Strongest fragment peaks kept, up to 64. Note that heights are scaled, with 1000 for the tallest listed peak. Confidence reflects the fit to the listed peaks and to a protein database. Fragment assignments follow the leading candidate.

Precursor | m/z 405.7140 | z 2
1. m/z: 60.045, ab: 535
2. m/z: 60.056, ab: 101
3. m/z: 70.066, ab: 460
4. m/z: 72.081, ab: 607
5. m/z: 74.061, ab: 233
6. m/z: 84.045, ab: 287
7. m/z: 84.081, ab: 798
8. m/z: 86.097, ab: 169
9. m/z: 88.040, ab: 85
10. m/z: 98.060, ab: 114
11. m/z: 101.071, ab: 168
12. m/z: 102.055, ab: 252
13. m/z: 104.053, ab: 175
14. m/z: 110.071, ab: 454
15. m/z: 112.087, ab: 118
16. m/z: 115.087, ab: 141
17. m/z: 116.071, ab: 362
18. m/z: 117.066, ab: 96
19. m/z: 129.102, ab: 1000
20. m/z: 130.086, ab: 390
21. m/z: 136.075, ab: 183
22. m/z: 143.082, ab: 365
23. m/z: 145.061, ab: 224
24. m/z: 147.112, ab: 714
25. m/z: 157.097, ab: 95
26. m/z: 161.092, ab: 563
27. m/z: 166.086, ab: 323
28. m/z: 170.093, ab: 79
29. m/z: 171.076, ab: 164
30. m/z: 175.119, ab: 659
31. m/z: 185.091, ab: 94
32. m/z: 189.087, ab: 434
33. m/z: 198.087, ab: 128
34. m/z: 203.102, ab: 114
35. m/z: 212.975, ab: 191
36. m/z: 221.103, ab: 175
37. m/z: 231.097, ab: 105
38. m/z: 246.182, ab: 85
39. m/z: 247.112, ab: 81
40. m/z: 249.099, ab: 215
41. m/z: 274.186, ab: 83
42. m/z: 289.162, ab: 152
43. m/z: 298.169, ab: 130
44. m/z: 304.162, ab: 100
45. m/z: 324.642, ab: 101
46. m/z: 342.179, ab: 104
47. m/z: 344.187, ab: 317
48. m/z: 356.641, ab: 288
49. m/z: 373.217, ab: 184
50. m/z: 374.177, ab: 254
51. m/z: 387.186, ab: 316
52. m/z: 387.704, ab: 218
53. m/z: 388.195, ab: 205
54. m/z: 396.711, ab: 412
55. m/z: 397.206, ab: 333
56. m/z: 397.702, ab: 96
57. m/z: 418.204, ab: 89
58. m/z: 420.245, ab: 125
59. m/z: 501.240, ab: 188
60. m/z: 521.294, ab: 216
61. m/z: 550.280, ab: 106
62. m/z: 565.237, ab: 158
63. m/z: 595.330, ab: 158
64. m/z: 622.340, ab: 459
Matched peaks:
m/z 147.112: y1
m/z 246.182: y2
m/z 420.245: y4
m/z 521.294: y5
m/z 622.340: y6
m/z 189.087: b2
m/z 129.102: y1-H2O
m/z 130.086: y1-NH3
m/z 171.076: b2-H2O
m/z 60.045: a1
m/z 161.092: a2
m/z 396.711: precursor-H2O^2
m/z 72.081: immonium V
m/z 74.061: immonium T
m/z 84.081: immonium K-NH3
Top candidate: STTTSSVK [0.99]
Modifications: none
Theoretical neutral mass: 809.4131 Da
Protein: Microtubule-associated protein 4 (MAP4, P36225)
Protein positions: 810-817
Stretches of unproven order: S1-T2

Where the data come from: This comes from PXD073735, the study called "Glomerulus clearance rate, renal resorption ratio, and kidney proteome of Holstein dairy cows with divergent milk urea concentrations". The biological source of the sample is Bos taurus. Sample details: strain: German Holstein; material: kidney cortex and medulla; medium: total mixed ration, 15% crude protein. Cleaved with trypsin. MS instrument: Q Exactive HF.